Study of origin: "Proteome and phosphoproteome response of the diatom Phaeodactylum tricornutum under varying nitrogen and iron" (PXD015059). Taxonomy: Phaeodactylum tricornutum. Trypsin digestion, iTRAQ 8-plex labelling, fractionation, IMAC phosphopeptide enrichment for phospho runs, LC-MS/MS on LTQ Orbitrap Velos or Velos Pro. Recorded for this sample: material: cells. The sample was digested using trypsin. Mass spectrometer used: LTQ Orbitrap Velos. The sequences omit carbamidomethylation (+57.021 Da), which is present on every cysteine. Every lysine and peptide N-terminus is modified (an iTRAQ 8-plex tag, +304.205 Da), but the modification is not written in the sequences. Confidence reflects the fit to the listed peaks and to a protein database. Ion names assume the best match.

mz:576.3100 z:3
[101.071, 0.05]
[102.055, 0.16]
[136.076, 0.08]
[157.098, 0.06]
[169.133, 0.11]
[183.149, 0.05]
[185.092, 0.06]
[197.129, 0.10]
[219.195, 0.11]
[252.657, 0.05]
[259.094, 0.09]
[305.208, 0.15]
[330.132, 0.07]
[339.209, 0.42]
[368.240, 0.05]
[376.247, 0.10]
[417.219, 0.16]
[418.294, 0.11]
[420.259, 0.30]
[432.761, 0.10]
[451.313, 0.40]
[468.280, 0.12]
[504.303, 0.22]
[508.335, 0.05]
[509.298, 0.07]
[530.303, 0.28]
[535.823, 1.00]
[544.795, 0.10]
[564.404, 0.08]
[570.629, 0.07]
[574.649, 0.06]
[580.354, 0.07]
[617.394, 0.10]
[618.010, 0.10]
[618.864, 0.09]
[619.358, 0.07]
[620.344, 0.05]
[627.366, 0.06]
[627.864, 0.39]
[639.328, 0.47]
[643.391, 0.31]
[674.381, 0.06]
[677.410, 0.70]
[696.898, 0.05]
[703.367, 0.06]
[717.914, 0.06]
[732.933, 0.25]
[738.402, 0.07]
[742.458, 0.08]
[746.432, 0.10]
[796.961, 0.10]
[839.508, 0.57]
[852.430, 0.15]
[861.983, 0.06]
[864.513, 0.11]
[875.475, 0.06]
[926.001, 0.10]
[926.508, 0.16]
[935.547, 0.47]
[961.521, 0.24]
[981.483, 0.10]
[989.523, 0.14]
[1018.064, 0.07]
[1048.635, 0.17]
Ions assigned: y5 (639.33), y6 +V (738.40), y7 +N (852.43), y8 +E (981.48), b1 +A (376.25), b2 +Q (504.30), b3 +L (617.39), b4 +E (746.43), b5 +E (875.48), b6 +N (989.52), a6 (961.52), prec-NH3+++ (570.63), immonium Q (101.07), immonium E (102.06)
Putative peptide: AQLEENVGM(+15.99)IFR (confidence 0.90)
PTMs: oxidation on M9
Formula: C68[13C]7H123N20[15N]O23S
Error: +3.2 ppm
Bond coverage: 7 of 11
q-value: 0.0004
Order not fixed by the main ion series: G8-R12